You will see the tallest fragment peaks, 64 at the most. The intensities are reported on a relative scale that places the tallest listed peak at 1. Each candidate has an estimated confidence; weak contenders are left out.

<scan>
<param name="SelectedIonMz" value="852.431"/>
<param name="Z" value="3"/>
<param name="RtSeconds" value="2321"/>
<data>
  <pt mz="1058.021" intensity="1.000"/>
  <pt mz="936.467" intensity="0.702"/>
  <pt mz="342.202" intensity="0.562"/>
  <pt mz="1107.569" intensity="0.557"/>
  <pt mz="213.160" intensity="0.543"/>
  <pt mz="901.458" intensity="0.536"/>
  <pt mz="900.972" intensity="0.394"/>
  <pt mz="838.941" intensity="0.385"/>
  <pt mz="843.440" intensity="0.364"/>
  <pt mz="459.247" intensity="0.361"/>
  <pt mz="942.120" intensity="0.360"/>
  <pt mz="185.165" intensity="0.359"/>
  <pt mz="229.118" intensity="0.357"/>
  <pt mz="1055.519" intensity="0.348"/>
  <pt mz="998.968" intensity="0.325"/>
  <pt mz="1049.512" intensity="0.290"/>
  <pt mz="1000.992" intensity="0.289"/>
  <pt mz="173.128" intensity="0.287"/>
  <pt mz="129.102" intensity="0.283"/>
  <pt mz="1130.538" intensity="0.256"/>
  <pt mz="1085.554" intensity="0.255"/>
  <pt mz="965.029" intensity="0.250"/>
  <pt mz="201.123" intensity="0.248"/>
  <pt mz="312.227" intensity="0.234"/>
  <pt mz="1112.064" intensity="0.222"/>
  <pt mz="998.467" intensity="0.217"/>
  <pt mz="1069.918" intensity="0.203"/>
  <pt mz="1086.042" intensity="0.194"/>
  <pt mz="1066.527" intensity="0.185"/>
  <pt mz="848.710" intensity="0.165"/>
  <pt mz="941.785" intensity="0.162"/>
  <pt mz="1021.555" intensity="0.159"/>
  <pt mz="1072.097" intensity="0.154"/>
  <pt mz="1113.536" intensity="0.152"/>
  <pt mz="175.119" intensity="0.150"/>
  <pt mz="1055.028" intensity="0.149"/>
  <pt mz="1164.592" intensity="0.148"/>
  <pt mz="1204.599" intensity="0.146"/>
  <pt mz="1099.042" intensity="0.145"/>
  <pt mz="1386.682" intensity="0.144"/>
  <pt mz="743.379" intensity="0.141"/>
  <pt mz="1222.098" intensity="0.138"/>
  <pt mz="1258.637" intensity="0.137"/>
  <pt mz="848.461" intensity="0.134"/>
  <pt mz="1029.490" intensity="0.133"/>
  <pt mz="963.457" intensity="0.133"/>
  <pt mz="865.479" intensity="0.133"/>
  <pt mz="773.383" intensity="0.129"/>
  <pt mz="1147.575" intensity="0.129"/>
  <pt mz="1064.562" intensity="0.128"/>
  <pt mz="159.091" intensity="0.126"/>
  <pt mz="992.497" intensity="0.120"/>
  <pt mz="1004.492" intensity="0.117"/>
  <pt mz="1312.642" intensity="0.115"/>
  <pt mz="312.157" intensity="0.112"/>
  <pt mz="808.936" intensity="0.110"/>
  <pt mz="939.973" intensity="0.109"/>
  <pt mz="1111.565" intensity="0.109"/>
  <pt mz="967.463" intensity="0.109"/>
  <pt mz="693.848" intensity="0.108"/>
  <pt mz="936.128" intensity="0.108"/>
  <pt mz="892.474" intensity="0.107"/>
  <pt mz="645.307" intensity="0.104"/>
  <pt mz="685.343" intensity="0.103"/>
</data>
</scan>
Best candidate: LDIVNEADSLVQKTQQQADHFR
Confidence: very high, 99%
Modified residues: none
Chemical formula: C109H175N33O38
Theoretical neutral mass: 2554.2776 Da
Explained intensity: 48%
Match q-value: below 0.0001
Measured neutral mass: 2554.271 Da
Peak annotations:
* 175.119 = y1 +R
* 459.247 = y3 +HF
* 645.307 = y5 +AD
* 773.383 = y6 +Q
* 1029.490 = y8 +QQ
* 1130.538 = y9 +T
* 1258.637 = y10 +K
* 1386.682 = y11 +Q
* 693.848 = y11^2
* 743.379 = y12^2 +V
* 843.440 = y14^2 +SL
* 936.467 = y16^2 +AD
* 1000.992 = y17^2 +E
* 1058.021 = y18^2 +N
* 1107.569 = y19^2 +V
* 229.118 = b2 +LD
* 342.202 = b3 +I
* 685.343 = y11-NH3^2
* 992.497 = y17-NH3^2
* 1049.512 = y18-NH3^2
* 1099.042 = y19-NH3^2
* 201.123 = a2
* 185.165 = int. IV-CO
* 213.160 = int. IV

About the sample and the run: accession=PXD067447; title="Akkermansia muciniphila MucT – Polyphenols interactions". The sample under study is from Akkermansia muciniphila ATCC BAA-835. The protein sample was treated with trypsin for digestion. MS2 spectra: HCD, acquired on Orbitrap Exploris 480.